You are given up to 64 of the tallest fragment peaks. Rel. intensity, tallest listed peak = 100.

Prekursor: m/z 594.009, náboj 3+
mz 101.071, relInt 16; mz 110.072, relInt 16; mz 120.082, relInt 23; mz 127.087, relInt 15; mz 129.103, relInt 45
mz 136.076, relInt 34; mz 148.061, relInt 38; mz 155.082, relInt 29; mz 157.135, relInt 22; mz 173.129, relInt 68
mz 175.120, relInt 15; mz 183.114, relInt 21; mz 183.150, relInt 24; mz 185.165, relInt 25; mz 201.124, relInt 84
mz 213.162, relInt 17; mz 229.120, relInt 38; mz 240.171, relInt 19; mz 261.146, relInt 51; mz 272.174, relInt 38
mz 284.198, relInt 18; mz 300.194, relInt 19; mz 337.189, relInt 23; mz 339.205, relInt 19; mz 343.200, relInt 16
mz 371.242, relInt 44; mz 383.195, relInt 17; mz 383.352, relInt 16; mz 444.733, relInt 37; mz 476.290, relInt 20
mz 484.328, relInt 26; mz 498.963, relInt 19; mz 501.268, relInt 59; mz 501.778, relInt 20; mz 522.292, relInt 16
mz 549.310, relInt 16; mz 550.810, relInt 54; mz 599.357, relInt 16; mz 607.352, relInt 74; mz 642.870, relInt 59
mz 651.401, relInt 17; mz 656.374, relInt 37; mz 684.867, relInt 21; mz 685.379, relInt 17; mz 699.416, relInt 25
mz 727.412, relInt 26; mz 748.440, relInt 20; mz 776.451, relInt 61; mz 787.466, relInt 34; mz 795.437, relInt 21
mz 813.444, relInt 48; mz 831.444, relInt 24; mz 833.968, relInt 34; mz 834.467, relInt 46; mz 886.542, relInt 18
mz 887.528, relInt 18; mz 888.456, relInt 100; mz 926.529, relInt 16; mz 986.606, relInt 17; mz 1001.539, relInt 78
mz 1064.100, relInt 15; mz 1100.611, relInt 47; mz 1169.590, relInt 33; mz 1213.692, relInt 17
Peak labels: 175.12 (y1 +R), 831.44 (y8), 888.46 (y9 +G), 444.73 (y9 2+), 1001.54 (y10 +I), 1100.61 (y11 +V), 550.81 (y11 2+), 1213.69 (y12 +L), 607.35 (y12 2+), 642.87 (y13 2+ +A), 699.42 (y14 2+ +L), 498.96 (y15 3+ +P), 776.45 (y16 2+ +G), 833.97 (y17 2+ +D), 229.12 (b2 +LD), 383.20 (b4 +GP), 549.31 (b6-H2O), 201.12 (a2), 127.09 (GP-CO internal), 155.08 (GP internal), 185.17 (LV-CO internal), 213.16 (LV internal), 284.20 (ALV internal), 339.21 (GPLA internal), 834.47 (y17 2+ M+1)
Best match: LDGPLALVIGGEDKGLGR
Conf.: near certain
Other candidates: none
Mods: none
Chemical formula: C78H134N22O25
Calculated monoisotopic mass: 1778.9890 Da
Matched intensity: 48%
Bonds covered: 11 of 17
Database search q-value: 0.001
Precursor neutral mass: 1779.005 Da
Specificity: one end was not made by the enzyme

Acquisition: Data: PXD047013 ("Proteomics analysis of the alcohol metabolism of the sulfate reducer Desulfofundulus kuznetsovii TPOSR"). Sample from Desulfofundulus sp. TPOSR. Recorded for this sample: strain: TPOSR (DSM 110707); genome: GCF_011393055.1; material: cells; treatment: lactate (20 mM) as electron donor; time: mid-exponential phase. enzyme=trypsin. The instrument was Orbitrap Exploris 480, and the fragmentation method was HCD.